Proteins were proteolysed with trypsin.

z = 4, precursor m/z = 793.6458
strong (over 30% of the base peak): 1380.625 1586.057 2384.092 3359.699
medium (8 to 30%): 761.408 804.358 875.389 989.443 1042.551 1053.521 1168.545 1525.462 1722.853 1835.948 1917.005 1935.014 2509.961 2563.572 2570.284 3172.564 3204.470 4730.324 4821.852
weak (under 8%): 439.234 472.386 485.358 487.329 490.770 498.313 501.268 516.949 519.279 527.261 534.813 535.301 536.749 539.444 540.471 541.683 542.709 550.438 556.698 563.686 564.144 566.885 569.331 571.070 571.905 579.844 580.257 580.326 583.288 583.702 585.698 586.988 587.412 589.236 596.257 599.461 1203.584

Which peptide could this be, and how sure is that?
1. STHLYSDANTFVLTLKPDDYELEEKDK (confident, 99%)

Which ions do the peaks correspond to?
- 439.23: b4
- 501.27: y4-H2O
- 519.28: y4
- 527.26: y8(2+)
- 536.75: b10-H2O(2+)
- 761.41: y6
- 804.36: b7
- 875.39: b8
- 989.44: b9
- 1053.52: y8
- 1168.55: y9
- 1380.63: y11
- 1722.85: y14
- 1835.95: y15
- 1917.01: y16-H2O
- 1935.01: y16
- 2570.28: y22

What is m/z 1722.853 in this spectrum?
The ion y14 accounts for m/z 1722.853: the last 14 residues (TLKPDDYELEEKDK), charge 1+.

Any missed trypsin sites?
1; cleavage was missed after K25.

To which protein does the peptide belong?
Protein translocase subunit SecA 1 (secA1, Q18CN0), residues 230 to 256.

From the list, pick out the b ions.
b4, b7, b8 and b9.